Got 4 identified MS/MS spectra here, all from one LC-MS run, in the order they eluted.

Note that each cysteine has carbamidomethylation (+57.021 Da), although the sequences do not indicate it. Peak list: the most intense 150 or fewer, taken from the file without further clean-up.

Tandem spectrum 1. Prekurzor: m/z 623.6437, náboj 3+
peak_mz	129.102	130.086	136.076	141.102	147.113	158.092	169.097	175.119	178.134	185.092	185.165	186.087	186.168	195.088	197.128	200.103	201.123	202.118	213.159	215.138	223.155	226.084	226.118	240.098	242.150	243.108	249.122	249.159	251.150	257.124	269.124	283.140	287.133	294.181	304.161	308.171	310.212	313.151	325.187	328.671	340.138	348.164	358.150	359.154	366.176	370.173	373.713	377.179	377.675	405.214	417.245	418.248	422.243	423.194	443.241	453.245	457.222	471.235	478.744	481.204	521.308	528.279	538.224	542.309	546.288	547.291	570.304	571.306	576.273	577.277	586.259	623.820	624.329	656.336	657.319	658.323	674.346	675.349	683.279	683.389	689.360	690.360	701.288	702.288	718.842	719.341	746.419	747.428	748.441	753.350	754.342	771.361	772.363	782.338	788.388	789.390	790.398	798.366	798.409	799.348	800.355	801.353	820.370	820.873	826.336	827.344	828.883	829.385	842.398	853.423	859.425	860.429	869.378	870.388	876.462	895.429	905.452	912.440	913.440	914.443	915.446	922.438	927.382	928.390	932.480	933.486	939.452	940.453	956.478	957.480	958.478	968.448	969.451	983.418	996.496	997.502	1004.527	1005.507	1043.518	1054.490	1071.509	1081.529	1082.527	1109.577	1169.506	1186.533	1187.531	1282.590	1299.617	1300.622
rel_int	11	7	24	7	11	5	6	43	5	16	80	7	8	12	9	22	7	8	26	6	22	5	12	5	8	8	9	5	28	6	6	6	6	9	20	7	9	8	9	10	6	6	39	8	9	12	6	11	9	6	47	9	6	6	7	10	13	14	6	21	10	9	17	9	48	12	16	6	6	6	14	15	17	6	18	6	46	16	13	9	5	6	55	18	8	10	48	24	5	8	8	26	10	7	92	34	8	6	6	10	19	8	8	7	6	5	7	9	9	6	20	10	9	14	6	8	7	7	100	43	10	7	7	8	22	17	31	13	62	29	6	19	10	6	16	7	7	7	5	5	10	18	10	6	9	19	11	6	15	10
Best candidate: IVYGHLDDPANQEIER
Assignment confidence: confident
Explained intensity: 63%
Backbone bonds with an ion: 13 of 15
Protein: Aconitate hydratase, mitochondrial (Aco2, Q99KI0)
Annotation:
ion	m/z
y1	175.119
y2	304.161
y3	417.245
y4	546.288
y5	674.346
y6	788.388
y7	859.425
y8	956.478
y8^2	478.744
y9	1071.509
y10	1186.533
y11	1299.617
y12^2	718.842
y14^2	828.883
b2	213.159
b5	570.304
b6	683.389
b7	798.409
b8	913.440
b8^2	457.222
b10	1081.529
y1-NH3	158.092
y2-NH3	287.133
y4-H2O	528.279
y5-H2O	656.336
y5-NH3	657.319
y5-H2O^2	328.671
y6-NH3	771.361
y7-NH3	842.398
y8-NH3	939.452
y10-NH3	1169.506
y11-NH3	1282.590
y14-NH3^2	820.370
b8-H2O	895.429
a2	185.165
a5	542.309
int. PA-CO	141.102
int. PA	169.097
int. AN	186.087
int. GH	195.088
int. HL-CO	223.155
int. NQ	243.108
int. HL	251.150
int. PAN	283.140
int. GHL	308.171
int. YGH	358.150
int. HLD	366.176
int. YGHL	471.235
int. HLDD	481.204
Imm-Y	136.076
a2 iso1	186.168
int. YGH iso1	359.154
y3 iso1	418.248
y4 iso1	547.291
b5 iso1	571.306
y5-NH3 iso1	658.323
y5 iso1	675.349
y12^2 iso1	719.341
y6-NH3 iso1	772.363
y6 iso1	789.390
y6 iso2	790.398
y14-NH3^2 iso1	820.873
y14^2 iso1	829.385
y7 iso1	860.429
b8 iso1	914.443
b8 iso2	915.446
y8-NH3 iso1	940.453
y8 iso1	957.480
y8 iso2	958.478
b10 iso1	1082.527
y10 iso1	1187.531
y11 iso1	1300.622

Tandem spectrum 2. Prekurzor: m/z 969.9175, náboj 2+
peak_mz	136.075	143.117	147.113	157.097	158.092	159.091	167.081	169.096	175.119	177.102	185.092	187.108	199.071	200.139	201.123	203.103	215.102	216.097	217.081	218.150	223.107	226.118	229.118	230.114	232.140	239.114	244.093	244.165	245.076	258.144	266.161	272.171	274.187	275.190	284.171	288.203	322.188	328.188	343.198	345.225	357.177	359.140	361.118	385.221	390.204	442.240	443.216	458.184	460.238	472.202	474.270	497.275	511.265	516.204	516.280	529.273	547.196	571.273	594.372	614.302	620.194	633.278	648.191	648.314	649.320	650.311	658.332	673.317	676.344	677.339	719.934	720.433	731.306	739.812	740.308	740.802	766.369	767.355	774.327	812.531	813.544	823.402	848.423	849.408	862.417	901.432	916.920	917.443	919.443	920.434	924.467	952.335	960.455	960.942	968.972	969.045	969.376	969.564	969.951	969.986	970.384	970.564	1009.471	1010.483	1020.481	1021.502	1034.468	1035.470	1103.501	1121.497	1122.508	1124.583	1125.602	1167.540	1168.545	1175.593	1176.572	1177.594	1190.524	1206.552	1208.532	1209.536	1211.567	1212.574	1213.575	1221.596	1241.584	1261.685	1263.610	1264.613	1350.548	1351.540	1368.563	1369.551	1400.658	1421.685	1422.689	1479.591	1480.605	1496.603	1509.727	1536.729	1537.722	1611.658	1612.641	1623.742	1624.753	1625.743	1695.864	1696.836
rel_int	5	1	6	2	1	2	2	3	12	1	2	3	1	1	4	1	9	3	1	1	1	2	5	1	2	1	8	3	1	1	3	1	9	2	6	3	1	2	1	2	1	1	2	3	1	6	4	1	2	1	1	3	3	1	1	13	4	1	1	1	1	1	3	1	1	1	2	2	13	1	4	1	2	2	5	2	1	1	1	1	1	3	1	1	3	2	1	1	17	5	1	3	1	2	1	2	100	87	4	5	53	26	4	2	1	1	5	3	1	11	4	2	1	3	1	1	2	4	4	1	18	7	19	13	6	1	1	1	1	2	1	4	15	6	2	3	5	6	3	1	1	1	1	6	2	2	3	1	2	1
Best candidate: VDIDQCSSDGWFSGTHK
Assignment confidence: confident
Explained intensity: 30%
Backbone bonds with an ion: 15 of 16
Protein: Metabotropic glycine receptor (Gpr158, Q8C419)
Annotation:
ion	m/z
y1	147.113
y2	284.171
y3	385.221
y4	442.240
y5	529.273
y6	676.344
y7	862.417
y8	919.443
y9	1034.468
y10	1121.497
y11	1208.532
y12	1368.563
y13	1496.603
y14	1611.658
b2	215.102
b3	328.188
b4	443.216
b5	571.273
b6	731.306
y2-H2O	266.161
y5-H2O	511.265
y6-H2O	658.332
y8-H2O	901.432
y10-H2O	1103.501
y11-H2O	1190.524
y12-H2O	1350.548
y12-NH3	1351.540
y13-H2O^2	739.812
y13-NH3^2	740.308
b13-H2O	1479.591
a2	187.108
int. DI-CO	201.123
int. DQ-CO	216.097
int. DI	229.118
int. TH	239.114
int. DQ	244.093
int. IDQ	357.177
int. DIDQ	472.202
Imm-W	159.091
y9 iso1	1035.470
y10 iso1	1122.508
y11 iso1	1209.536
b13-H2O iso1	1480.605

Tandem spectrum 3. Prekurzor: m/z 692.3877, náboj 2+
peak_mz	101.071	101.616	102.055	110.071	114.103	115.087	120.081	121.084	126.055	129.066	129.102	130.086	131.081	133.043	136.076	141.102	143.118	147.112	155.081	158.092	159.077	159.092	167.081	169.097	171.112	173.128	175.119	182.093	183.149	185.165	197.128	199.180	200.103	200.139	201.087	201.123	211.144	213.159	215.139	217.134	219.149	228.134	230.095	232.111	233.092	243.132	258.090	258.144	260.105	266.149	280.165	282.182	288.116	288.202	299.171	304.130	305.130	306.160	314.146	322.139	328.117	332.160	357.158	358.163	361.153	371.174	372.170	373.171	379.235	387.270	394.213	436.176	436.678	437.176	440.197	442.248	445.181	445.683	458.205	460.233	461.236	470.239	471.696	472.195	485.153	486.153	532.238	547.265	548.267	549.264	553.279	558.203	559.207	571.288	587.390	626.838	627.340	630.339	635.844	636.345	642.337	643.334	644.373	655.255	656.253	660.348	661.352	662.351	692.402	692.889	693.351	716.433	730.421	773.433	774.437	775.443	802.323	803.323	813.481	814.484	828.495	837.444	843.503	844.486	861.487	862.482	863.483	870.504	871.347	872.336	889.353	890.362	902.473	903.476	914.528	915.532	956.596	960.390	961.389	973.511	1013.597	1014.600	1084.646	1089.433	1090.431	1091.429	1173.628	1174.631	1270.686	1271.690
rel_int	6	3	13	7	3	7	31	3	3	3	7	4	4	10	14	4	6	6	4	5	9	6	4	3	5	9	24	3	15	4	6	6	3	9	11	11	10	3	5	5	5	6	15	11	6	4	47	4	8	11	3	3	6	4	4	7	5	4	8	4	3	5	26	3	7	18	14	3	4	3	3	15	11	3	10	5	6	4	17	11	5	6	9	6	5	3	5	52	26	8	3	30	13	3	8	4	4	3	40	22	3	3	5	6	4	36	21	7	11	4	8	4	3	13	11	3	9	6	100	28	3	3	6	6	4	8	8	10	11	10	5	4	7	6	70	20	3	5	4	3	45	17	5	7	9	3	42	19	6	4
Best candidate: IPCVTPETVVIR
Assignment confidence: confident
Explained intensity: 40%
Backbone bonds with an ion: 10 of 11
Protein: Ankyrin-1 (Ank1, Q02357)
Annotation:
ion	m/z
y1	175.119
y2	288.202
y3	387.270
y5	587.390
y6	716.433
y7	813.481
y8	914.528
y9	1013.597
y10	1173.628
y11	1270.686
y11^2	635.844
b2	211.144
b3	371.174
b4	470.239
b5	571.288
y1-NH3	158.092
y11-H2O^2	626.838
b5-H2O	553.279
a2	183.149
a4	442.248
int. PCV	357.158
int. CVT	361.153
int. PCVT	458.205
Imm-E	102.055
Imm-C(cam)	133.043
int. PCV iso1	358.163
y11-H2O^2 iso1	627.340
y11^2 iso1	636.345
y7 iso1	814.484
y8 iso1	915.532
y9 iso1	1014.600
y10 iso1	1174.631
y11 iso1	1271.690

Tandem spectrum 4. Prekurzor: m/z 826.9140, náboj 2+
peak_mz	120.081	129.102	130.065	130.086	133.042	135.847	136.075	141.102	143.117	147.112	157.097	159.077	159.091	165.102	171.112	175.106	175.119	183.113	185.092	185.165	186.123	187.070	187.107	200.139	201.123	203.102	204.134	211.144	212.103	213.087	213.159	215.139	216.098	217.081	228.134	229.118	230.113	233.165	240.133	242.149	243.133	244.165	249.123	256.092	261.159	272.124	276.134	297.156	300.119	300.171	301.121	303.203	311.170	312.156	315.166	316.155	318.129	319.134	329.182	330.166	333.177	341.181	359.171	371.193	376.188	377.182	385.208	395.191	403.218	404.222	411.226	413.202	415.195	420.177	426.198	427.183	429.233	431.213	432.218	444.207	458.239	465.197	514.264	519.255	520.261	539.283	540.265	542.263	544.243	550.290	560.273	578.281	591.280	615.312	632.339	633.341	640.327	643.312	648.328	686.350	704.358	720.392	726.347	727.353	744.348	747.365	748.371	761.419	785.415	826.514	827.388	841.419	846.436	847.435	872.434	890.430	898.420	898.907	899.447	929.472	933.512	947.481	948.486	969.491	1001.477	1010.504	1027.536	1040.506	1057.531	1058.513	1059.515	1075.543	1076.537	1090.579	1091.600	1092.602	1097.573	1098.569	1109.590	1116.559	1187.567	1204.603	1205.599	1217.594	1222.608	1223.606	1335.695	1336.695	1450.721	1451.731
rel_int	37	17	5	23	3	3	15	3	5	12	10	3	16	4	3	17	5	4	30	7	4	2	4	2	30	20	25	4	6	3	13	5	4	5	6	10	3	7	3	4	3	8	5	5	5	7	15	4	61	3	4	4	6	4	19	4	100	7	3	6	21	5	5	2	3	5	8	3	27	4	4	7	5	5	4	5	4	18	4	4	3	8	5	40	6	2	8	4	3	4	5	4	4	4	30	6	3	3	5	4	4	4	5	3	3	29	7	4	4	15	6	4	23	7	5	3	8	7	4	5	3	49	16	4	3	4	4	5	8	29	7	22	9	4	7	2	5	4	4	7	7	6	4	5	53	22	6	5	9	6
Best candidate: TTDIFQTVDLWEGK
Assignment confidence: confident
Explained intensity: 74%
Backbone bonds with an ion: 12 of 13
Annotation:
ion	m/z
y1	147.112
y2	204.134
y3	333.177
y4	519.255
y5	632.339
y6	747.365
y7	846.436
y8	947.481
y9	1075.543
y10	1222.608
y11	1335.695
y12	1450.721
b2	203.102
b3	318.129
b4	431.213
b5	578.281
y1-H2O	129.102
y1-NH3	130.086
y2-H2O	186.123
y2-NH3	187.107
y3-H2O	315.166
y5-NH3	615.312
y8-H2O	929.472
y9-H2O	1057.531
y9-NH3	1058.513
y10-H2O	1204.603
b2-H2O	185.092
b3-H2O	300.119
b4-H2O	413.202
b5-H2O	560.273
b10-H2O	1116.559
a2	175.106
a4	403.218
a5	550.290
int. EG-CO	159.077
int. TV-H2O	183.113
int. EG	187.070
int. TV	201.123
int. QT-H2O	212.103
int. TD	217.081
int. DI	229.118
int. QT	230.113
int. IF-CO	233.165
int. IF	261.159
int. FQ	276.134
int. LW	300.171
int. QTV-H2O	311.170
int. TDI-H2O	312.156
int. QTV	329.182
int. TDI	330.166
int. FQT-H2O	359.171
int. DIF	376.188
int. FQT	377.182
int. DLW	415.195
int. TVDL	429.233
int. QTVD	444.207
int. VDLW	514.264
int. DLWE	544.243
Imm-F	120.081
Imm-W	159.091
b3-H2O iso1	301.121
b3 iso1	319.134
a4 iso1	404.222
b4 iso1	432.218
y4 iso1	520.261
y5 iso1	633.341
y6 iso1	748.371
y7 iso1	847.435
y8 iso1	948.486
y9-NH3 iso1	1059.515
y9 iso1	1076.537
y10-H2O iso1	1205.599
y10 iso1	1223.606
y11 iso1	1336.695
y12 iso1	1451.731

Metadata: Biological source: Mus musculus. Sample conditions: genotype: wild type. Protein digestion was performed with trypsin. Acquisition details: instrument Q Exactive Plus, fragmentation HCD.